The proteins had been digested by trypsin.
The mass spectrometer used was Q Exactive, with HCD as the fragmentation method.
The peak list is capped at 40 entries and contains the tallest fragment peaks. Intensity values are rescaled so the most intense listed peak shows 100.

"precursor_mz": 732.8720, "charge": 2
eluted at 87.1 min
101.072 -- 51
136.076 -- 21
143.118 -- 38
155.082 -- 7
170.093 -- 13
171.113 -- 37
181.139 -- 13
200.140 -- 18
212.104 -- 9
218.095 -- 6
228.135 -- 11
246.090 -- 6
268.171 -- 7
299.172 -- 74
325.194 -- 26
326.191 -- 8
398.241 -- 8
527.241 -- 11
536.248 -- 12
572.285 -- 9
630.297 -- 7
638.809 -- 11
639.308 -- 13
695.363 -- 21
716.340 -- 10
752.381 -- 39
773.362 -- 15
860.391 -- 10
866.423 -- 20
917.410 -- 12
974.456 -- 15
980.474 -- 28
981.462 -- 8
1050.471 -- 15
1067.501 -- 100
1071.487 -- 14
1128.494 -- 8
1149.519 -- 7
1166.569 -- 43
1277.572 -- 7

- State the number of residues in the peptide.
  14 amino acid residues.

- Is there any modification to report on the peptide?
  Yes, it is modified: carbamidomethylation on C10 and a heavy SILAC label on R14.

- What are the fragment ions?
  181.139 is y_1 | 268.171 is y_2 | 325.194 is y_3 | 695.363 is y_6 | 752.381 is y_7 | 866.423 is y_8 | 980.474 is y_9 | 1067.501 is y_10 | 1166.569 is y_11 | 171.113 is b_2 | 299.172 is b_3 | 398.241 is b_4 | 1050.471 is y_10-NH3 | 638.809 is y_12-H2O 2+ | 639.308 is y_12-NH3 2+ | 143.118 is a_2 | 155.082 is GP internal | 200.140 is QV-CO internal | 228.135 is QV internal | 101.072 is imm(Q)

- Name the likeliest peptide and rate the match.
  GIQVSNNGPC(+57.02)LGSR(+6.02)
Match confidence: 99%
Lower-ranked matches: none

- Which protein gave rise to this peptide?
  Long-chain-fatty-acid--CoA ligase 1 (ACSL1, P33121), residues 99 to 112.